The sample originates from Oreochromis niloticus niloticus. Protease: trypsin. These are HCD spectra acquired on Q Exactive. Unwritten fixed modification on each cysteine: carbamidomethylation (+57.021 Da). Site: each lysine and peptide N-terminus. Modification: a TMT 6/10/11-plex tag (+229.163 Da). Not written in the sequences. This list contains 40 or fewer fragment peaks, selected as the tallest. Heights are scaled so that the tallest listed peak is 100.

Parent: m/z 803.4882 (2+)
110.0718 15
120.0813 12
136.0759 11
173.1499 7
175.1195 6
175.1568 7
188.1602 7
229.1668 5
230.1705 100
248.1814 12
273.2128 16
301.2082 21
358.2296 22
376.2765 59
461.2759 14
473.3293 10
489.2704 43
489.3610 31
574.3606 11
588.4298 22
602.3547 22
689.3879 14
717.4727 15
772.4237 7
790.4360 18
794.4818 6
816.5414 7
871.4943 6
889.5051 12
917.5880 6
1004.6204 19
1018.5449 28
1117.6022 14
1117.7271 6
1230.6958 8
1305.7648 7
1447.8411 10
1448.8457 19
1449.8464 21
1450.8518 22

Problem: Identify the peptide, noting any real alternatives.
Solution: AGMISTVEVLK (99%)

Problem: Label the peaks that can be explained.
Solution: 376.28 y1+; 489.36 y2+; 588.43 y3+; 717.47 y4+; 816.54 y5+; 917.59 y6+; 1004.62 y7+; 1305.76 y10+; 301.21 b1+; 358.23 b2+; 489.27 b3+; 602.35 b4+; 689.39 b5+; 790.44 b6+; 889.51 b7+; 1018.54 b8+; 1230.70 b10+; 772.42 b6-H2O+; 871.49 b7-H2O+; 273.21 a1+; 461.28 a3+; 574.36 a4+; 794.48 p-H2O++; 230.17 whole tag

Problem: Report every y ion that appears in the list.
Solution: y1, y2, y3, y4, y5, y6, y7 and y10.

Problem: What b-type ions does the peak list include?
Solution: b1, b2, b3, b4, b5, b6, b7, b8 and b10.

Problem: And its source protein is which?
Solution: Aminopeptidase (NPEPPS, A0A669EJ52), residues 654 to 664.